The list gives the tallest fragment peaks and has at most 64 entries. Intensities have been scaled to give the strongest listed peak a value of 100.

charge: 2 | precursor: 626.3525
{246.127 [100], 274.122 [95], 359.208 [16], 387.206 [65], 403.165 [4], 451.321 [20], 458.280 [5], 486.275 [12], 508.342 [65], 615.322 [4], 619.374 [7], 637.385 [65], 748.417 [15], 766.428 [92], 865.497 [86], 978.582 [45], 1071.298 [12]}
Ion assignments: y1 = 451.321, y2 = 508.342, y3 = 637.385, y4 = 766.428, y5 = 865.497, y6 = 978.582, b2 = 274.122, b3 = 387.206, b4 = 486.275, b5 = 615.322, y3-H2O = 619.374, y4-H2O = 748.417, a2 = 246.127, a3 = 359.208, a4 = 458.280
Leading candidate: C(cam)IIVEEGK(tmtpro)
ID confidence: 0.99
Mods: carbamidomethylation on C1 and a TMTpro tag on K8 | Explained intensity: 98% | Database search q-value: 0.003 | From protein: Destrin (DSTN, P60981) | Position in protein: 46-53 | Neutral mass: 1250.690 Da | Order taken from the database: C1-I2

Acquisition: Sample species: Homo sapiens. Experimental condition: run type: fraction series; extract: whole proteome (no phospho-enrichment); tmt channels: vehicle (DMSO) or ALK inhibitor (AL1), monoculture or coculture with fibroblasts, 4 replicates each; fraction: 04. Proteolysis: trypsin. Measured on Q Exactive.